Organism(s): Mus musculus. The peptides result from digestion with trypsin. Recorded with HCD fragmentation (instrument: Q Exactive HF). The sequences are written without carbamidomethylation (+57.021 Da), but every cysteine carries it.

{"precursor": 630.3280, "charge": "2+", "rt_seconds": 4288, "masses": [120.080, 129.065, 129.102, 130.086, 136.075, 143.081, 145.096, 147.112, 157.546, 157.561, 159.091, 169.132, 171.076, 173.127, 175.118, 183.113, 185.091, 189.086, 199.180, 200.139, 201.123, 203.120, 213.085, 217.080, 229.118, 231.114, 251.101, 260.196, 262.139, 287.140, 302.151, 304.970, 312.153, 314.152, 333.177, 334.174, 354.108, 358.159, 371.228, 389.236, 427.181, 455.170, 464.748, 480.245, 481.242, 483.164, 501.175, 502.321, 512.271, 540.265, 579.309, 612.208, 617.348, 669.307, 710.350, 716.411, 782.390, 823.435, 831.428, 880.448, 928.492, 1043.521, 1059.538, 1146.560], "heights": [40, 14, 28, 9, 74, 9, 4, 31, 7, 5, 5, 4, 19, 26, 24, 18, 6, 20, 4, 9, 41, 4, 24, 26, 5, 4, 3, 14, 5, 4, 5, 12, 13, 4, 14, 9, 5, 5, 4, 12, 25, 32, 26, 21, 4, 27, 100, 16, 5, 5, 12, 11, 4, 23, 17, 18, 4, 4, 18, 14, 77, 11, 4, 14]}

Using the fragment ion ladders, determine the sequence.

Precursor neutral mass is 1258.641 Da (m/z 630.3280, charge state 2+).

The y-ion series, read from the C-terminus, with a start of 19.018 (water plus a proton):
y1 147.112: +128.094 = K
y2 260.196: +113.084 = L/I
y3 389.236: +129.040 = E
y4 502.321: +113.085 = L/I
y5 617.348: +115.027 = D
y6 716.411: +99.063 = V
y7 831.428: +115.017 = D
y8 928.492: +97.064 = P
y9 1059.538: +131.046 = M
y10 1146.560: +87.022 = S
MH+ minus the last y ion: 113.09 = L/I

So the match is ISMPDVDLELK, and its mass works out to 1258.648 Da. Telling L from I takes more than these masses.

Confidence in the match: 0.99
What each peak is: 129.102 (y(1)-H2O), 130.086 (y(1)-NH3), 147.112 (y(1)), 173.127 (a(2)), 183.113 (b(2)-H2O), 201.123 (b(2)), 260.196 (y(2)), 312.153 (PDV internal), 314.152 (b(3)-H2O), 358.159 (DLE internal), 371.228 (y(3)-H2O), 389.236 (y(3)), 427.181 (PDVD internal), 464.748 (y(8)++), 502.321 (y(4)), 540.265 (PDVDL internal), 617.348 (y(5)), 669.307 (PDVDLE internal), 716.411 (y(6)), 831.428 (y(7)), 928.492 (y(8)), 1059.538 (y(9)), 1146.560 (y(10))
Another precursor seems to contribute: TDYGLMVFADK (2+, m/z 630.30): 217.080 (b(2)), 262.139 (y(2)), 333.177 (y(3)), 480.245 (y(4)), 579.309 (y(5)), 710.350 (y(6)), 823.435 (y(7)), 1043.521 (y(9))